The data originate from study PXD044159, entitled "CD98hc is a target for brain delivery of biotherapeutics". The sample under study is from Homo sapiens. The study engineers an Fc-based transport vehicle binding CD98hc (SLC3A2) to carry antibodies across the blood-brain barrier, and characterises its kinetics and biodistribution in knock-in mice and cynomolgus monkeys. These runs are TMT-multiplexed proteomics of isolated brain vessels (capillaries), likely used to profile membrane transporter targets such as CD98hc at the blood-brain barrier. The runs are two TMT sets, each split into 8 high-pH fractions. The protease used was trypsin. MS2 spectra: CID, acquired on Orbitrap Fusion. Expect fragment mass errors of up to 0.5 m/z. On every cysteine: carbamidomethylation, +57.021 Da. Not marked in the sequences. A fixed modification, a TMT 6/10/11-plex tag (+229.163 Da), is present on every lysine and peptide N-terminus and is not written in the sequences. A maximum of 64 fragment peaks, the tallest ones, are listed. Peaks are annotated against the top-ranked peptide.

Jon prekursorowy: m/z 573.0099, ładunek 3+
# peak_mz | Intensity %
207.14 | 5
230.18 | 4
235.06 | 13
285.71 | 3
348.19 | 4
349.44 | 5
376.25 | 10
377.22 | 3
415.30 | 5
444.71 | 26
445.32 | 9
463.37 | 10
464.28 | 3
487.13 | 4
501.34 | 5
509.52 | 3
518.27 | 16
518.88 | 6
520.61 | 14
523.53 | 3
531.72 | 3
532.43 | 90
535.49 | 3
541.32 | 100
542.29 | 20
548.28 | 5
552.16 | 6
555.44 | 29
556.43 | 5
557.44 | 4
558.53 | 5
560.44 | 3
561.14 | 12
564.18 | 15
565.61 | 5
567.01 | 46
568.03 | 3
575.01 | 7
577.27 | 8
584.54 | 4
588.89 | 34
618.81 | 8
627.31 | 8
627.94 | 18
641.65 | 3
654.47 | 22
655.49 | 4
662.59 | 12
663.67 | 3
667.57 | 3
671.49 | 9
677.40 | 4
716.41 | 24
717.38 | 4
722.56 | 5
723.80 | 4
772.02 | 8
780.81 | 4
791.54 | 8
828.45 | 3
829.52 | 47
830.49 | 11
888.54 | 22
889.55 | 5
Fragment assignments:
541.32 y5
654.47 y6 +I
791.54 y7 +H
888.54 y8 +P
444.71 y8++
501.34 y9++ +L
716.41 b4
829.52 b5 +L
532.43 b7++ +PH
588.89 b8++ +I
722.56 b11++ +PVA
772.02 b12++ +V
560.44 a3
567.01 precursor-H2O+++
542.29 y5 isotope
655.49 y6 isotope
717.38 b4 isotope
830.49 b5 isotope
889.55 y8 isotope
Interpretation: WATQLPHIPVAVR - high
Theoretical neutral mass: 1716.0038 Da | Share of listed intensity explained: 61% | Bond coverage: 7 of 12 | From protein: Protein PTHB1 (BBS9, Q3SYG4) | Protein positions: 322-334 | Precursor neutral mass: 1716.008 Da